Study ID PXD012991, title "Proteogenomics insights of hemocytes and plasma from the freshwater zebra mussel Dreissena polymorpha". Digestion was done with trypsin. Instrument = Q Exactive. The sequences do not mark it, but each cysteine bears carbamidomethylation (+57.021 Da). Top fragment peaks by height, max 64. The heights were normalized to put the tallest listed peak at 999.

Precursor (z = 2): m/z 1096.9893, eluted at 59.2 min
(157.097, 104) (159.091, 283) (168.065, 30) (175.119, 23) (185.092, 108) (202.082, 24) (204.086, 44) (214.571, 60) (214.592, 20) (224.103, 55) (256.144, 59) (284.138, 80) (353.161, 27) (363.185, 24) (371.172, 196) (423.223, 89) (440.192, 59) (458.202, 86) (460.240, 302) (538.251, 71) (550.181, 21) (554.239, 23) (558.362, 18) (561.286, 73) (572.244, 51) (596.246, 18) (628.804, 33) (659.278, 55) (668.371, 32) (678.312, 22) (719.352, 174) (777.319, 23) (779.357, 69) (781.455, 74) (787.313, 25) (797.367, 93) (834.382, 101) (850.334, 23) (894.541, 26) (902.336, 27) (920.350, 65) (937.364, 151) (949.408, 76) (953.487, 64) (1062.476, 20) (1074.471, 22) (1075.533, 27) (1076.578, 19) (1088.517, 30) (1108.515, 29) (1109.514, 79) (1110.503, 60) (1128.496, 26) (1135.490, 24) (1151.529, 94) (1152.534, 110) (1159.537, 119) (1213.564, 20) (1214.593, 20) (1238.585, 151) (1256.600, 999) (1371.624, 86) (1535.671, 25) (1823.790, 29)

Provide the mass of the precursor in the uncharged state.
Neutral mass: 2191.964 Da; formula: (m/z − 1.00728) × 2.

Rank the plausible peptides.
SPWSNSYDPPLDDGTTPSEK
Confidence: 99%

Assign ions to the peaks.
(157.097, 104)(a2) (159.091, 283)(immonium W) (168.065, 30)(none) (175.119, 23)(none) (185.092, 108)(b2) (202.082, 24)(int. SN) (204.086, 44)(none) (214.571, 60)(none) (214.592, 20)(none) (224.103, 55)(none) (256.144, 59)(int. PW-CO) (284.138, 80)(int. PW) (353.161, 27)(b3-H2O) (363.185, 24)(y3) (371.172, 196)(b3) (423.223, 89)(int. DPPL) (440.192, 59)(b4-H2O) (458.202, 86)(b4) (460.240, 302)(y4) (538.251, 71)(int. PPLDD) (550.181, 21)(none) (554.239, 23)(b5-H2O) (558.362, 18)(none) (561.286, 73)(y5) (572.244, 51)(b5) (596.246, 18)(none) (628.804, 33)(y12(2+)) (659.278, 55)(b6) (668.371, 32)(none) (678.312, 22)(none) (719.352, 174)(y7) (777.319, 23)(none) (779.357, 69)(none) (781.455, 74)(none) (787.313, 25)(none) (797.367, 93)(none) (834.382, 101)(y8) (850.334, 23)(none) (894.541, 26)(none) (902.336, 27)(none) (920.350, 65)(b8-NH3) (937.364, 151)(b8) (949.408, 76)(y9) (953.487, 64)(none) (1062.476, 20)(y10) (1074.471, 22)(none) (1075.533, 27)(none) (1076.578, 19)(none) (1088.517, 30)(none) (1108.515, 29)(none) (1109.514, 79)(none) (1110.503, 60)(none) (1128.496, 26)(none) (1135.490, 24)(none) (1151.529, 94)(none) (1152.534, 110)(none) (1159.537, 119)(y11) (1213.564, 20)(none) (1214.593, 20)(none) (1238.585, 151)(y12-H2O) (1256.600, 999)(y12) (1371.624, 86)(y13) (1535.671, 25)(none) (1823.790, 29)(none)

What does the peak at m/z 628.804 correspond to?
m/z 628.804 is due to y12(2+), that is, the last 12 residues (PPLDDGTTPSEK), charge 2+.

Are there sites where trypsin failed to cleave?
No.

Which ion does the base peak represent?
That's y12 at m/z 1256.600, in other words the last 12 residues (PPLDDGTTPSEK), charge 1+.